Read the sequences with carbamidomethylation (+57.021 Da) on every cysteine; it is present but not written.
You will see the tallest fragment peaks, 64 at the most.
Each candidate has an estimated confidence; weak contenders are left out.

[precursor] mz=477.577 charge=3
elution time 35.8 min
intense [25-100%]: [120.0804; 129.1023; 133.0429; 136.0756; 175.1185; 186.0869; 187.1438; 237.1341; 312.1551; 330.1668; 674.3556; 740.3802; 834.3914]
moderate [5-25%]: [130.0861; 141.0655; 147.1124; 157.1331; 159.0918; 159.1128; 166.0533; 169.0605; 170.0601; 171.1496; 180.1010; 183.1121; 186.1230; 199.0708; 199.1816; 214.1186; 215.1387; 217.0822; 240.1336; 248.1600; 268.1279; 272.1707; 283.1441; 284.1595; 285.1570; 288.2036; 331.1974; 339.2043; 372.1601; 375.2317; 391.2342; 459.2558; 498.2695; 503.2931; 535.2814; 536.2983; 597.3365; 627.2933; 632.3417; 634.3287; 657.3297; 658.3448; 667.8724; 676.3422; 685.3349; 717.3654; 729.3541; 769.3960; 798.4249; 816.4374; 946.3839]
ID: ANVVNVCGNQSIR
How sure: confident, 99%
Other candidates: none close
Modified residues: only the fixed ones | Molecular formula: C57H99N21O20S | Protein: Eosinophil cationic protein (RNASE3, P12724) | Taxon: Homo sapiens
Ions assigned: 175.1185 = y1+, 288.2036 = y2+, 375.2317 = y3+, 503.2931 = y4+, 674.3556 = y6+, 834.3914 = y7+, 186.0869 = b2+, 285.1570 = b3+, 498.2695 = b5+, 597.3365 = b6+, 657.3297 = y6-NH3+, 169.0605 = b2-NH3+, 268.1279 = b3-NH3+, 133.0429 = imm. C(cam)

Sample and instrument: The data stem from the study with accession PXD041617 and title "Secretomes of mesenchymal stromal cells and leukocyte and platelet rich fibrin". The sample derives from Homo sapiens. Experimental condition: material: L-PRF conditioned medium; extract: conditioned medium, 3 kDa ultrafiltration. The protein sample was treated with trypsin for digestion. MS2 spectra: HCD, acquired on LTQ Orbitrap Elite.